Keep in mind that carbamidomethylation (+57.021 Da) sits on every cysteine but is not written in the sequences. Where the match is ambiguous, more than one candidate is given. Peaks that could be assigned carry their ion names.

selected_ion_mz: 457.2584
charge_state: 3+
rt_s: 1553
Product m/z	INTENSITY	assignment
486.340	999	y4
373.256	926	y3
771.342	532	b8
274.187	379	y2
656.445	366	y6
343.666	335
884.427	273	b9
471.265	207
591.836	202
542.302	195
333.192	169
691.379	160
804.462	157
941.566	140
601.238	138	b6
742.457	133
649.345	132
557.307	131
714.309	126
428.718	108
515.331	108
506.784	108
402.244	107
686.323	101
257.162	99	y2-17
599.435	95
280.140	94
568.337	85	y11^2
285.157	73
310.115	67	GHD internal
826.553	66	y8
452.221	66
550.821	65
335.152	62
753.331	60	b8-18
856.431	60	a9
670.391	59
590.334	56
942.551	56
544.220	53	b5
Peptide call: AYGHDGIGLLVVR (0.99)
PTMs: none
Calculated monoisotopic mass: 1368.7514 Da
Intensity explained: 56%
Protein: Non-haem dioxygenase N-terminal domain-containing protein (MXAN_7307, Q1CW03)
Taxon: Myxococcus xanthus
Stretches of unproven order: A1-Y2, G3-D5, V12-R13

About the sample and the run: Source organism: Myxococcus xanthus DK 1622. The sample: strain: DK1622 background; material: cells. Protease: trypsin. The instrument in this experiment was Orbitrap Exploris 480; ions were fragmented by HCD.